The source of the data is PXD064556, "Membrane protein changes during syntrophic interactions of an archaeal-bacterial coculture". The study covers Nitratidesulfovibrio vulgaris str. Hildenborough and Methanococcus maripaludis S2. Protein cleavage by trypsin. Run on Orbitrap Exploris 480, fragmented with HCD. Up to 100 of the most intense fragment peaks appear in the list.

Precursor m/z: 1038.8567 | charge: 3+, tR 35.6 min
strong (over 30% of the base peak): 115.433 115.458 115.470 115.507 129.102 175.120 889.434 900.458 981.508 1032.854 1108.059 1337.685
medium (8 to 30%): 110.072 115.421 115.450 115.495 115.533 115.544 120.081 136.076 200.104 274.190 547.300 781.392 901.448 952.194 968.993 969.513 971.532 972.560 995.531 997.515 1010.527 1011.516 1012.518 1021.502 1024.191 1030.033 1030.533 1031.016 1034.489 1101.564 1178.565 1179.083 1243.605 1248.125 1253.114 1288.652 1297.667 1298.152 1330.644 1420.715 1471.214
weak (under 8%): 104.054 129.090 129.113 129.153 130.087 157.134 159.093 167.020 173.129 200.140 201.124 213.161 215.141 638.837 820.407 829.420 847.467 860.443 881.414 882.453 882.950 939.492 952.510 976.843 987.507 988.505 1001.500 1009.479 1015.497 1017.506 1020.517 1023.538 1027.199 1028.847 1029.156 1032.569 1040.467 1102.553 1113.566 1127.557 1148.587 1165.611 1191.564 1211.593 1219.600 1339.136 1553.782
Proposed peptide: GDMSLVGPRPIVDSEVQRYDAAFATYTR (90%)
PTMs: none
Calculated monoisotopic mass: 3113.5240 Da
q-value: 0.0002
Source protein: Exopolysaccharide biosynthesis protein, putative (DVU_0281, Q72FD3)
Protein's organism: Nitratidesulfovibrio vulgaris
Neutral mass: 3113.548 Da
Residues whose order the peaks leave open: G1-D2, M3-R9, I11-D13, S14-E15, V16-R18, F23-T27
Annotated peaks:
104.054: imm(M)
120.081: imm(F)
129.113: imm(R)
136.076: imm(Y)
175.120: y1
547.300: internal-VQRY
781.392: y13²⁺
829.420: y7
882.453: y8-H2O
889.434: y15²⁺
900.458: y8
968.993: b18²⁺
981.508: y26³⁺
1010.527: b10
1015.497: y9
1032.854: parent-H2O³⁺
1101.564: y19²⁺
1108.059: b20²⁺
1178.565: y10
1179.083: b22²⁺
1219.600: y21-NH3²⁺
1243.605: b23-H2O²⁺
1248.125: y22-NH3²⁺
1297.667: y23-NH3²⁺
1337.685: b13
1553.782: b15